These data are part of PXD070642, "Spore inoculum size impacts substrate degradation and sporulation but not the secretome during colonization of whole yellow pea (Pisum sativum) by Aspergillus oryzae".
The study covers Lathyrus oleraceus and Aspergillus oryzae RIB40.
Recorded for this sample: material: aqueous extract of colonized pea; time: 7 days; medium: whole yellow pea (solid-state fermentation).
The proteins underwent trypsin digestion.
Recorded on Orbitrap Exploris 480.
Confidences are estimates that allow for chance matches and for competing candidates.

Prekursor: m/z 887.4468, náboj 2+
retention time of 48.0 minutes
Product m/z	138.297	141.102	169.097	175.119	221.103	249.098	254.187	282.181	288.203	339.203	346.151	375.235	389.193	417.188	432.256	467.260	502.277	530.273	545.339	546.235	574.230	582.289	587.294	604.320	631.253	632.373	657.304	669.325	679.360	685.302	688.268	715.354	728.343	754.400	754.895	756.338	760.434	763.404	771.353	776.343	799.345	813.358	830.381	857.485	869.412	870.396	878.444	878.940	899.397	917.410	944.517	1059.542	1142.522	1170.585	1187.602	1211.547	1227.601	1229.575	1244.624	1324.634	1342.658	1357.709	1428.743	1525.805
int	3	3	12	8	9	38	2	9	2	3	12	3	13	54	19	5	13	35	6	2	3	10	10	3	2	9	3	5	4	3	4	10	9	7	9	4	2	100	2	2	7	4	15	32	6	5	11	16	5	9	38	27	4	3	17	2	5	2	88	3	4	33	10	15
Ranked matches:
1) [Gln->pyro-Glu]-QHPALGQDSPQSLGSLR, 99%
Chemical formula: C75H120N24O26 | Bond coverage: 15 of 16 | From protein: DNA, SC111 (AO090701000867, Q2U7E8) | Location: 152-168 | Observed mass: 1772.879 Da
Peak identities: 763.404 -> y15^2+, 1244.624 -> y12, 417.188 -> b4, 249.098 -> b2, 944.517 -> y9, 530.273 -> b5, 1357.709 -> y13, 857.485 -> y8, 1059.542 -> y10, 432.256 -> y4, 1187.602 -> y11, 878.940 -> precursor-NH3^2+, 1525.805 -> y15, 830.381 -> b8, 502.277 -> a5, 389.193 -> a4, 169.097 -> PA internal, 346.151 -> b3, 878.444 -> precursor-H2O^2+, 587.294 -> b6, 715.354 -> b7, 582.289 -> PALGQD internal, 1428.743 -> y14, 221.103 -> a2, 632.373 -> y6, 917.410 -> b9, 754.895 -> y15-NH3^2+, 282.181 -> PAL internal, 175.119 -> y1, 754.400 -> y15-H2O^2+, 545.339 -> y5, 899.397 -> b9-H2O, 1227.601 -> y12-NH3, 467.260 -> PALGQ internal, 679.360 -> y13^2+, 1142.522 -> b11, 813.358 -> b8-NH3, 1324.634 -> b13-H2O, 141.102 -> PA-CO internal, 339.203 -> PALG internal, 375.235 -> y3, 1170.585 -> y11-NH3, 760.434 -> y7, 288.203 -> y2, 1211.547 -> b12-H2O